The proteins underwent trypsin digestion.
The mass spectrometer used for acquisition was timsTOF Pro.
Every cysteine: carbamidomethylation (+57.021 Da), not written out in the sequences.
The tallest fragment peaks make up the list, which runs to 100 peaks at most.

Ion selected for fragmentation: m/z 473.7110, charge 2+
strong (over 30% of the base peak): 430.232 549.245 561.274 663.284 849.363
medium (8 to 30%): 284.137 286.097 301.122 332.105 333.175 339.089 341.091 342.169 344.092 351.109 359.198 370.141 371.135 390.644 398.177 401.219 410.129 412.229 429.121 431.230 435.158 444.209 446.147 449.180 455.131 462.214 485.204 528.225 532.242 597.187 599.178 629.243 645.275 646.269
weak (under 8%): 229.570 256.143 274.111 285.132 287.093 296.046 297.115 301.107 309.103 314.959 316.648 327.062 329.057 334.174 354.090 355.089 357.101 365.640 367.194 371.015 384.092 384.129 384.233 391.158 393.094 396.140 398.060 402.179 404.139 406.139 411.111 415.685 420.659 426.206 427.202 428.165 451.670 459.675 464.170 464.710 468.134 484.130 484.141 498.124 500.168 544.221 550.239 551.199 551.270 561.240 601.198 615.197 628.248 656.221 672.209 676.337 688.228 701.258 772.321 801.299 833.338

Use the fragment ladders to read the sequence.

The neutral mass is 945.407 Da for the 2+ precursor at m/z 473.7110.

y series read C-terminus first; origin at water plus a proton (19.018):
y? 333.175: +314.157 = perhaps K + W, or Q + W (order unknown)
y? 462.214: +129.039 = E
y? 549.245: +87.031 = S
y? 663.284: +114.039 = N
y? 849.363: +186.079 = W
From the final y ion to the full peptide (MH+): 97.05 = P

Beginning at a proton (1.007), read the b ions from the N-terminus:
b2 284.137: +283.130 = perhaps P + W (order unknown)
b3 398.177: +114.040 = N
b4 485.204: +87.027 = S

Reading, N- to C-terminus: PWNSE[gap 314.157] (unresolved stretches are given as masses).

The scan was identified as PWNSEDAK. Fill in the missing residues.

DAK accounts for the 314.157 gap (calc. 314.159).
Its calculated mass is 945.419 Da, and the precursor gives 945.407.

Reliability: almost certain
Peak assignments: a2 256.143 | b2 284.137 | internal SED 332.105 | y3 333.175 | b3 398.177 | y4-H2O 444.209 | internal NSED 446.147 | y4 462.214 | precursor-H2O++ 464.710 | b4 485.204 | y5 549.245 | y6-H2O 645.275 | y6 663.284 | y7 849.363